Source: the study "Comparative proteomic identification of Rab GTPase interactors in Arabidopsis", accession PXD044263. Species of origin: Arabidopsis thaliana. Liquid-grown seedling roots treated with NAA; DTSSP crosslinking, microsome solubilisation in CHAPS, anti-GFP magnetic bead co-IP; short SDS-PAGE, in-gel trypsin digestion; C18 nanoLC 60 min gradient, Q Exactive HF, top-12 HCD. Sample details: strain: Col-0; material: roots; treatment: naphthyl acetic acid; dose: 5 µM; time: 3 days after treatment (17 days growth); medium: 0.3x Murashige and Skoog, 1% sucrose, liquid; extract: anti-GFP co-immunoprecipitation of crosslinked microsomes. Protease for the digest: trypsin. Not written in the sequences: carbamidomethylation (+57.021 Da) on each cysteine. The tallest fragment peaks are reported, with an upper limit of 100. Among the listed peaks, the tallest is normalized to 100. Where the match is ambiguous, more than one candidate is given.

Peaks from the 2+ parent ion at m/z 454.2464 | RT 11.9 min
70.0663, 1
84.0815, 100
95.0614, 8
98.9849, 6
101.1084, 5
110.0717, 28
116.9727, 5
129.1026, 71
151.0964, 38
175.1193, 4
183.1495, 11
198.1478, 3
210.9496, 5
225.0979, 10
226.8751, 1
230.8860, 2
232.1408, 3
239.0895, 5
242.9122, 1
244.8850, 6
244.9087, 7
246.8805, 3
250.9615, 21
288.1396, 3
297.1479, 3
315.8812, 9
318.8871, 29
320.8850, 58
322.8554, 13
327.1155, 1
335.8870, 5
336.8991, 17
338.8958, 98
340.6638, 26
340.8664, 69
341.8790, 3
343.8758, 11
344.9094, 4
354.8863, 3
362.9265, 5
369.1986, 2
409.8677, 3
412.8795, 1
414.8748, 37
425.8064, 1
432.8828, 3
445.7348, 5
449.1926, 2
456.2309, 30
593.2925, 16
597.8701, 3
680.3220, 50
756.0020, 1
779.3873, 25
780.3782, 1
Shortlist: {"KVSHSHGR": 0.99}
Modified residues: none | Formula: C37H62N16O11 | Precursor error: -0.2 ppm | Share of listed intensity explained: 34% | Bonds covered: 7 of 7 | Neutral mass: 906.478 Da | Order not fixed by the main ion series: none
Peak annotations:
- 84.0815: imm K-NH3
- 101.1084: a1
- 110.0717: imm H
- 175.1193: y1
- 232.1408: y2
- 288.1396: y5-H2O(2+)
- 297.1479: y5(2+)
- 340.6638: y6(2+)
- 369.1986: y3
- 445.7348: precursor-NH3(2+)
- 456.2309: y4
- 593.2925: y5
- 680.3220: y6
- 779.3873: y7